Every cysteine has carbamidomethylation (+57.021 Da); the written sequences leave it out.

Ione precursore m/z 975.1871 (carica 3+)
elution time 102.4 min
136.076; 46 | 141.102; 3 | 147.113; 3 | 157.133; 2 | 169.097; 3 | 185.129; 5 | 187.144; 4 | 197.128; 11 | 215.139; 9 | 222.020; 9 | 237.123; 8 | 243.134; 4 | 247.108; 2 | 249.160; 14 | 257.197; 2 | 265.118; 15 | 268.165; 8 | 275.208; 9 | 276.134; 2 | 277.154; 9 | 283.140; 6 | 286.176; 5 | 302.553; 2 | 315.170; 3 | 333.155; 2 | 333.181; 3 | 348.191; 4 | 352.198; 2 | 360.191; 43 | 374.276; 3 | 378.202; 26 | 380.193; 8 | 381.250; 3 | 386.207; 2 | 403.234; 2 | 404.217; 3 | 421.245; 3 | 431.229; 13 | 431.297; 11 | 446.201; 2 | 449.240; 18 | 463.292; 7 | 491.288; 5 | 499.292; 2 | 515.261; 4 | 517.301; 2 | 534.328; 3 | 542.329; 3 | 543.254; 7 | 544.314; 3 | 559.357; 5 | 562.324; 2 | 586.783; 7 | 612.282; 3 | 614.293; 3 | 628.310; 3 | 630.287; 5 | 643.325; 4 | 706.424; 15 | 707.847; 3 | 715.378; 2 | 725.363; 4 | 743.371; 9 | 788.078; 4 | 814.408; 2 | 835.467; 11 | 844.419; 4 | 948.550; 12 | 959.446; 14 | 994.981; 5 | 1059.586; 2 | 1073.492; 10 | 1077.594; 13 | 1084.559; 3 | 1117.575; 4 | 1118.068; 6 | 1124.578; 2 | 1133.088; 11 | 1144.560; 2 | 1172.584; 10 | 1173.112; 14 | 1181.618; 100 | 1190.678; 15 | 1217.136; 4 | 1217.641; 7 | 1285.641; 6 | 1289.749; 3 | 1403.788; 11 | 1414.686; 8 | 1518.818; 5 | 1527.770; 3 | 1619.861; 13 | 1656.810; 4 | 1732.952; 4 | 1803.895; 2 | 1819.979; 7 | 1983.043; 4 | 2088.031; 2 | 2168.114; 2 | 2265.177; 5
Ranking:
1. ITYIAPPGQYSITDNVLELEFQGVKK [secure]
Molecular formula: C135H211N31O41 | Monoisotopic mass: 2922.5379 Da | Precursor error: +0.5 ppm | Bond coverage: 23 of 25 | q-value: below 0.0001 | Taxon: Cajanus cajan
Annotation: 1181.62 (y21++) | 136.08 (imm Y) | 360.19 (b3-H2O+) | 378.20 (b3+) | 449.24 (internal TYIA) | 1190.68 (y10+) | 265.12 (internal TY) | 706.42 (y6+) | 249.16 (internal YI-CO) | 1173.11 (y21-NH3++) | 1077.59 (y9+) | 1619.86 (y14+) | 948.55 (y8+) | 1133.09 (y20++) | 835.47 (y7+) | 197.13 (b2-H2O+) | 431.30 (y4+) | 1403.79 (y12+) | 215.14 (b2+) | 277.15 (internal YI) | 275.21 (y2+) | 237.12 (internal TY-CO) | 380.19 (internal PPGQ) | 1819.98 (y16+) | 463.29 (a4+) | 1217.64 (y22++ M+1) | 543.25 (internal PPGQY) | 283.14 (internal PGQ) | 630.29 (internal PPGQYS) | 559.36 (y5+) | 1518.82 (y13+) | 2265.18 (y20+) | 185.13 (internal IA) | 491.29 (b4+) | 243.13 (internal LE) | 1983.04 (y17+) | 348.19 (internal YIA) | 1217.14 (y22++) | 187.14 (a2+) | 1732.95 (y15+) | 1289.75 (y11+) | 141.10 (internal AP-CO) | 542.33 (y5-NH3+) | 1084.56 (y19++) | 169.10 (internal AP) | 147.11 (y1+) | 534.33 (a5+) | 544.31 (b5-H2O+) | 374.28 (y3+) | 1059.59 (y9-H2O+) | 562.32 (b5+) | 1124.58 (y20-NH3++) | 247.11 (internal TY-H2O) | 276.13 (internal FQ) | 446.20 (internal PGQY) | 257.20 (y2-H2O+) | 333.16 (internal FQG) | 157.13 (internal IA-CO) | 2168.11 (y19+)

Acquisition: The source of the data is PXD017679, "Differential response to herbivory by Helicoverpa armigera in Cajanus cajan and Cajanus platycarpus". Material from Cajanus cajan was analysed. Conditions of this sample: material: leaf. Proteolysis: trypsin. Acquisition was done on Q Exactive HF.